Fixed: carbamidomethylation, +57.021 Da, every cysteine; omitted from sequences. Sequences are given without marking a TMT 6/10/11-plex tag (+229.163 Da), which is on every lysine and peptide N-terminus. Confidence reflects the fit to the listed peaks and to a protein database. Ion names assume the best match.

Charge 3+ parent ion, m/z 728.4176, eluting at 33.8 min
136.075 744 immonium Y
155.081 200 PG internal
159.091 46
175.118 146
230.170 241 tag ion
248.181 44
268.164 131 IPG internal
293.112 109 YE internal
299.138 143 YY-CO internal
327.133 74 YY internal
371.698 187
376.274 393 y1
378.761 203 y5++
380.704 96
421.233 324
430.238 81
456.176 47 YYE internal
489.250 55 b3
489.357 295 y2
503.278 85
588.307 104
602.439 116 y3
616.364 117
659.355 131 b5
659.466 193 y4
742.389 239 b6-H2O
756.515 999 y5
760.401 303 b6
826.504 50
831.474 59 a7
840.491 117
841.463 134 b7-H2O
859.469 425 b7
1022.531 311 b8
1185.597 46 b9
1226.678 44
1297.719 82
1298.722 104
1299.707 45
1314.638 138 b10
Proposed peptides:
1. DSGVATVYYEIPGLLK (prob. 0.99)
Theoretical neutral mass: 2182.2291 Da
Bond coverage: 12 of 15
Protein: Nucleoporin 210 (NUP210, A0A8V1A6M1)
Protein positions: 1524-1539
Organism: Gallus gallus
Residues the ladder does not order: D1-G3, V4-A5

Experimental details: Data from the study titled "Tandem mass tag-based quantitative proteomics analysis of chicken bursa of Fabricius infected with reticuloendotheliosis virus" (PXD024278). Sample source (organism): Gallus gallus. The proteins underwent trypsin digestion. The measurements used Q Exactive Plus as the mass spectrometer and HCD for fragmentation.